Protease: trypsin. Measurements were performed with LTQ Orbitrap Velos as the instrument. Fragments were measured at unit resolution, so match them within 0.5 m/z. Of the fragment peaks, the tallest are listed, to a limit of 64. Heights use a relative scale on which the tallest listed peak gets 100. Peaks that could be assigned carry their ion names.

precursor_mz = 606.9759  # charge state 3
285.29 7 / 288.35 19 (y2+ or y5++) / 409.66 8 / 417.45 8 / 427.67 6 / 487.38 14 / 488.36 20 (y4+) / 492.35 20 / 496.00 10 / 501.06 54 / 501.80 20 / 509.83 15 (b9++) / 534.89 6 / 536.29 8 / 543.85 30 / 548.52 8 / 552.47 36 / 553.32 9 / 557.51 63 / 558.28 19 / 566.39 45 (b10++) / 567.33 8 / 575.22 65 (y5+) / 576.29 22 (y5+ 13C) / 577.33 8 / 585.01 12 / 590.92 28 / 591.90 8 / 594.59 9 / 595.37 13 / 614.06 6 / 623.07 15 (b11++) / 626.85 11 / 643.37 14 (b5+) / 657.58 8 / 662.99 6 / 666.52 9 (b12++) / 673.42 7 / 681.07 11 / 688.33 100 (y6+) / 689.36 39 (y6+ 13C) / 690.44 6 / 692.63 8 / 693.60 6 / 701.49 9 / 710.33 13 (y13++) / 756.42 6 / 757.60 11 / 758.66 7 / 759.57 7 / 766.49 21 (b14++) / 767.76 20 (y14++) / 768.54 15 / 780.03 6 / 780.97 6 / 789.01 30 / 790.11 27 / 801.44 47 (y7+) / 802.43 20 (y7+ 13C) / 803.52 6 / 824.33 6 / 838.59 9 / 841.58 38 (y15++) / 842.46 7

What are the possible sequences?
HFDKDGNGFILSAELR (confidence 99%)

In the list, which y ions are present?
y4, y5, y6, y7, y13, y14 and y15.

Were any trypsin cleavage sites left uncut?
1 missed: after K4.

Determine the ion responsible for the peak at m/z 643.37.
m/z: 643.37 | Ion: b5+ | Description: the first 5 residues (HFDKD), charge 1+

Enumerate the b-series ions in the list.
b5, b9, b10, b11, b12 and b14.